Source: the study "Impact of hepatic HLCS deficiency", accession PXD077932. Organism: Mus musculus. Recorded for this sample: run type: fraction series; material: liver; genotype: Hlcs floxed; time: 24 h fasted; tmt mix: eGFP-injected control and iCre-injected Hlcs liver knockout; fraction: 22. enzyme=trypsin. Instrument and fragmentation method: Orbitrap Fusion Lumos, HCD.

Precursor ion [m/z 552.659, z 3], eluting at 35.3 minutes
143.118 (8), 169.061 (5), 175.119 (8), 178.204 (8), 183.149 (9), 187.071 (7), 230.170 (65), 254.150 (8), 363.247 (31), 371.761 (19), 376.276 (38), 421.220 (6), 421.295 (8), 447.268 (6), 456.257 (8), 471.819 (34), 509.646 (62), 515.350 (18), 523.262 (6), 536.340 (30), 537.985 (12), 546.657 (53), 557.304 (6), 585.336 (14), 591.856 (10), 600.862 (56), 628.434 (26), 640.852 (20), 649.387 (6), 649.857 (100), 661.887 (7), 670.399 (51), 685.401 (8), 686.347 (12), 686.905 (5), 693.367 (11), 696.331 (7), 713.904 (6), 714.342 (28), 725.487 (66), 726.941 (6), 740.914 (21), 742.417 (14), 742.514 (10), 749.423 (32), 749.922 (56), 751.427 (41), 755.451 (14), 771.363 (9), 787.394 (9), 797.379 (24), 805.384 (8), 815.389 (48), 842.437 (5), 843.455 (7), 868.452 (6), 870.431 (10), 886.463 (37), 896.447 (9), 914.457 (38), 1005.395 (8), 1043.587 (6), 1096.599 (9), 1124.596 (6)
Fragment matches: 169.061: b2-18, 187.071: b2, 230.170: tag ion, 363.247: y4-17^2+, 371.761: y4^2+, 376.276: y1, 421.295: y5^2+, 456.257: b4, 471.819: y6^2+, 509.646: y11^3+, 515.350: y2-17, 536.340: y7^2+, 546.657: p-18^3+, 591.856: y8-18^2+, 600.862: y8^2+, 628.434: y3-17, 640.852: b11^2+, 670.399: y9-17^2+, 686.347: a6, 696.331: b6-18, 714.342: b6, 725.487: y4-17, 726.941: y10-17^2+, 742.514: y4, 755.451: y11-17^2+, 787.394: a7, 797.379: b7-18, 815.389: b7, 886.463: a8, 896.447: b8-18, 914.457: b8, 1096.599: a10, 1124.596: b10
First choice: EGIREETVPLRK[+229.1629]
Certainty: near certain, 99%
PTMs: a TMT 6/10/11-plex tag on K12 | Calculated monoisotopic mass: 1654.9569 Da | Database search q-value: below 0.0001 | Protein match: Proteasome subunit beta type-1 (Psmb1, O09061) | Location: 228-239 | Order taken from the database: I3-R4, P9-L10